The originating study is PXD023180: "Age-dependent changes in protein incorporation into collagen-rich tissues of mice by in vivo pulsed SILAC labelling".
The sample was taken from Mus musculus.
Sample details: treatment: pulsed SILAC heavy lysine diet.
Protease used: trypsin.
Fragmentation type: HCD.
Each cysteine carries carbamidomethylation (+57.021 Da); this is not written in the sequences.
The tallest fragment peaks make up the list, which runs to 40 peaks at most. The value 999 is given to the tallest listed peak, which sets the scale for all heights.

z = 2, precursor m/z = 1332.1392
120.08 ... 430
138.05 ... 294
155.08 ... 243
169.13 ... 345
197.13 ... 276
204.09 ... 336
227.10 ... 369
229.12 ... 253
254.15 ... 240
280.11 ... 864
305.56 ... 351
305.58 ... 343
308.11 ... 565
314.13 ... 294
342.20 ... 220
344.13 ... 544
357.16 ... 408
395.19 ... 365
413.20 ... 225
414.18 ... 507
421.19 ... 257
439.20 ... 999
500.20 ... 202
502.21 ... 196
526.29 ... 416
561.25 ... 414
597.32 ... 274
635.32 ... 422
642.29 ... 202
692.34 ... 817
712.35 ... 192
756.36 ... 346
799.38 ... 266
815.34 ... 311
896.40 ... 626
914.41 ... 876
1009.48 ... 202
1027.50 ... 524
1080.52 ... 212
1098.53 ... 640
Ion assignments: y3 at 439.20, y5 at 635.32, y6 at 692.34, b2 at 229.12, b3 at 342.20, b7 at 756.36, y3-18 at 421.19, int(GPV) at 254.15, int(PMD) at 344.13, int(PVC) at 357.16, int(GPVC) at 414.18, immonium F at 120.08
Candidate peptides:
#1 IDIAPMDIGGAEQEFGVDIGPVCFL: very likely
Molecular formula: C119H183N27O38S2
Theoretical neutral mass: 2662.2659 Da
Intensity explained: 34%
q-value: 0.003
From protein: Collagen alpha-1(II) chain (Col2a1, P28481)
Protein positions: 1463-1487
Taxon: Mus musculus
Specificity: one end was not made by the enzyme